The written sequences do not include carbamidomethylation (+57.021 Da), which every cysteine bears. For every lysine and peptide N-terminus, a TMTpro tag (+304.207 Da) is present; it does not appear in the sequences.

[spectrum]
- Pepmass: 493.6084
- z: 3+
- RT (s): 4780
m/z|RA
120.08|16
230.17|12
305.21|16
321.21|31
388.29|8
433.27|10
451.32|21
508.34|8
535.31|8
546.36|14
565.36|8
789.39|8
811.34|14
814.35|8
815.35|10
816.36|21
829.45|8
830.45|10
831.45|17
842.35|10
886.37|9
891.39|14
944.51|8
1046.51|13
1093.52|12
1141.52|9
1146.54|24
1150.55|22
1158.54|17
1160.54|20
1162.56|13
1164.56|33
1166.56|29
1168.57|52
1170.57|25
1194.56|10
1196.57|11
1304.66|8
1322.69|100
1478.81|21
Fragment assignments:
ion	m/z
intact tag	305.21
y1	451.32
y2	508.34
b2	535.31
y5	944.51
precursor	1478.81
Hits: {"TEWLDGK plus a sodium ion in place of a proton (+21.982 Da), site not determined": 0.40}
Observed mass: 1477.803 Da

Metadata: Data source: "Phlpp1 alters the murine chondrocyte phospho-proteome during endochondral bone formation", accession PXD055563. The material is from Mus musculus. Recorded for this sample: material: chondrocytes; extract: total protein (unenriched); fraction: 05. The protease used was trypsin. These spectra were measured on Orbitrap Fusion Lumos.